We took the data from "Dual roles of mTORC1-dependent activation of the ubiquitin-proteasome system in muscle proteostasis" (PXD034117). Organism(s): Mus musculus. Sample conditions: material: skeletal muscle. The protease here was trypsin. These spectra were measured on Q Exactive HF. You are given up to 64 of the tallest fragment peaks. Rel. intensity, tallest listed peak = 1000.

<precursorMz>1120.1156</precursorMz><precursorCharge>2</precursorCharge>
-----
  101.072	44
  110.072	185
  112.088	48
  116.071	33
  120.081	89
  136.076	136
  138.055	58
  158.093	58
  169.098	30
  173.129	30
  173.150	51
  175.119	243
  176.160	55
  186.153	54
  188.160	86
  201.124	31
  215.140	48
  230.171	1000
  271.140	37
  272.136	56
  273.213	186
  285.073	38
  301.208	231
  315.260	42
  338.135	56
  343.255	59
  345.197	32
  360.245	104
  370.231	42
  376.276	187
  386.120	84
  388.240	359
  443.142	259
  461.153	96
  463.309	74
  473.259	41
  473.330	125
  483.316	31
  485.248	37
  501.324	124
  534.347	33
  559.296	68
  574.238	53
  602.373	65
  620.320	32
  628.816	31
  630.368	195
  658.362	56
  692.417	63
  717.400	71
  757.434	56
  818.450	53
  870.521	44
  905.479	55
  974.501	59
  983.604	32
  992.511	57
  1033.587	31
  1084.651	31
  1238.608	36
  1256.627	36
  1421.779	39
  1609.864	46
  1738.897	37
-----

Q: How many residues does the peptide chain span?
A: Residue count: 19.

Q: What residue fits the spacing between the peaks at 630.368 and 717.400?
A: The spacing comes out at 87.032. That corresponds to serine (S), residue mass 87.032.

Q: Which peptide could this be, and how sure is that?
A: (tmt)-ASIESTSSYTLLVVGNVNR
Conf.: 0.99

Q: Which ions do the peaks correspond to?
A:
175.12: y1
559.30: y5
658.36: y6
757.43: y7
870.52: y8
983.60: y9
1084.65: y10
1421.78: y13
1609.86: y15
1738.90: y16
301.21: b1
388.24: b2
501.32: b3
630.37: b4
717.40: b5
818.45: b6
905.48: b7
992.51: b8
1256.63: b10
158.09: y1-NH3
272.14: y2-NH3
485.25: y4-NH3
370.23: b2-H2O
483.32: b3-H2O
974.50: b8-H2O
1238.61: b10-H2O
273.21: a1
360.25: a2
473.33: a3
602.37: a4
173.13: internal-SI-CO
201.12: internal-SI
215.14: internal-TL
271.14: internal-VGN
338.14: internal-SSY
112.09: Imm-R-NH3
136.08: Imm-Y
230.17: intact tag

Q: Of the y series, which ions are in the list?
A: y1, y5, y6, y7, y8, y9, y10, y13, y15 and y16.

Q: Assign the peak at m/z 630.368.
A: m/z 630.368 is due to b4, that is, the first 4 residues (ASIE), charge 1+.